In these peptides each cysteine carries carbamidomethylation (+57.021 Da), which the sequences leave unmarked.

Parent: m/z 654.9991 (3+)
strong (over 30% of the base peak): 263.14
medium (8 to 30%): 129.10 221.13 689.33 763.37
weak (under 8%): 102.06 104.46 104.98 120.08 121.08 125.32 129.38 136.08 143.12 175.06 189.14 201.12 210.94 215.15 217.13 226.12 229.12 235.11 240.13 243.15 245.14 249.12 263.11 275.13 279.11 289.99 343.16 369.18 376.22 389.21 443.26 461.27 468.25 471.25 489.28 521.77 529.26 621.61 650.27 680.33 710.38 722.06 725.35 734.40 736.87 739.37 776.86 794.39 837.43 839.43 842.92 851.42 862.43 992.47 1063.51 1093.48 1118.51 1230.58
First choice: VENKPAAEVGDDKYAIPF, probable
Calculated monoisotopic mass: 1961.9735 Da
Bonds covered: 7 of 17
Protein match: GST N-terminal domain-containing protein (LOC112280458, A0A2K1KUA5)
Position in protein: 112-129
Observed mass: 1961.975 Da
Cleavage: one end was not made by the enzyme
Assigned peaks: Imm-E at 102.06, Imm-F at 120.08, Imm-Y at 136.08, a2 at 201.12, b2 at 229.12, internal-YA at 235.11, internal-PAA at 240.13, internal-NK at 243.15, y2 at 263.14, b3 at 343.16, internal-PAAE at 369.18, y3 at 376.22, a4 at 443.26, internal-PAAEV at 468.25, b4 at 471.25, y13-H2O++ at 689.33, b7 at 710.38, b15++ at 794.39, b8 at 839.43

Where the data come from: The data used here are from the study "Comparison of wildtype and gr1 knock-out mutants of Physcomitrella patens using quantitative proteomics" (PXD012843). Sample from Physcomitrium patens. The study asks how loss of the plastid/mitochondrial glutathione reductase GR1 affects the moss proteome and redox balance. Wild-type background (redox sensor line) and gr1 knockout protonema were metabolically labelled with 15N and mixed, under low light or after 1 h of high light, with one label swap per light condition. Conditions of this sample: material: protonema; treatment: high light; time: 1 h; mixed genotypes: wild type background (plastid roGFP2 sensor line) and gr1 knockout. Digested with trypsin. The spectra come from Q Exactive, and fragmentation was by HCD.